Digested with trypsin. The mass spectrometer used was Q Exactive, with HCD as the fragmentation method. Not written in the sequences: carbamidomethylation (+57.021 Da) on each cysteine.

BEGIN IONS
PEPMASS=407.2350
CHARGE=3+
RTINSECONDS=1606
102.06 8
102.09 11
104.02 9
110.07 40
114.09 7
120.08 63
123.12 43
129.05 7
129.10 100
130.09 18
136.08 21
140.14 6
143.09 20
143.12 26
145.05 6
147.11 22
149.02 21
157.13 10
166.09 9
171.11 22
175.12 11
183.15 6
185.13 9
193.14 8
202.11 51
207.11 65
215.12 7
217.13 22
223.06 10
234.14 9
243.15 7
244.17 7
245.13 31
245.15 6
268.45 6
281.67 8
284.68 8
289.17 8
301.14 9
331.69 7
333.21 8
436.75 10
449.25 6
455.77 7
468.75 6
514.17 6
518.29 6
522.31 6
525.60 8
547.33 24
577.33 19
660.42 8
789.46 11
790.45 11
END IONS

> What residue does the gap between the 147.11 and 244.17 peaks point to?
The gap comes to 97.06. The residue that fits is proline (P), residue mass 97.05.

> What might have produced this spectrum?
IAVM(+15.99)ELFRPK
Posterior probability: 99%

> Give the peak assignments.
102.06 imm. E, 120.08 imm. F, 129.10 y1-H2O, 130.09 y1-NH3, 147.11 y1, 157.13 a2, 185.13 b2, 244.17 y2, 436.75 y7-CH4SO²⁺, 468.75 y7²⁺, 518.29 y8²⁺, 547.33 y4, 660.42 y5, 789.46 y6

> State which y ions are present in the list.
y1, y2, y4, y5, y6, y7 and y8.